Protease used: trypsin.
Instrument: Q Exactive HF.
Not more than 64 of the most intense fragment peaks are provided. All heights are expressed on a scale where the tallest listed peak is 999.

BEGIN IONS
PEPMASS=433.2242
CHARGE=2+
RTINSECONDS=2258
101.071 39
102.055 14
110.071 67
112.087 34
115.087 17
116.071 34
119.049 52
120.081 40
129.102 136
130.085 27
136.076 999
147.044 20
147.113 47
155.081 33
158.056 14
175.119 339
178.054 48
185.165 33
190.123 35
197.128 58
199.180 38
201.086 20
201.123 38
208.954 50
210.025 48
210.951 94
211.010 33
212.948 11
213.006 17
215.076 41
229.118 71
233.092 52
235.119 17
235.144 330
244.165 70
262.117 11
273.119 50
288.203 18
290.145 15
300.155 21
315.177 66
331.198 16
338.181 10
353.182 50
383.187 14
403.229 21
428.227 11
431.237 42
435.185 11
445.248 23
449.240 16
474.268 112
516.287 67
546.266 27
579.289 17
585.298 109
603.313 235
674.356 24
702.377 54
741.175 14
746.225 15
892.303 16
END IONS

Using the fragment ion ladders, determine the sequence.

The precursor ion at m/z 433.2242 carries charge 2+, so its neutral mass is 864.434 Da.

From a start of water plus a proton (19.018), the y ions read from the C-terminal end:
y1 175.119: +156.101 = R
y2 290.145: +115.026 = D
y3 403.229: +113.084 = L/I
y4 474.268: +71.039 = A
y5 603.313: +129.045 = E
y6 702.377: +99.064 = V
Gap between the last y ion and the whole peptide (MH+): 163.06 = Y

YVEALDR, calculated mass 864.434 Da, is the peptide that was matched. The ladders do not distinguish L from I.

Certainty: almost certain
What each peak is: imm(E) (102.055), imm(R-NH3) (112.087), imm(Y) (136.076), y1 (175.119), internal EA (201.086), internal VE-CO (201.123), internal VE (229.118), a2 (235.144), y2-NH3 (273.119), y2 (290.145), internal VEA (300.155), y3 (403.229), y4 (474.268), y5-H2O (585.298), y5 (603.313), y6 (702.377)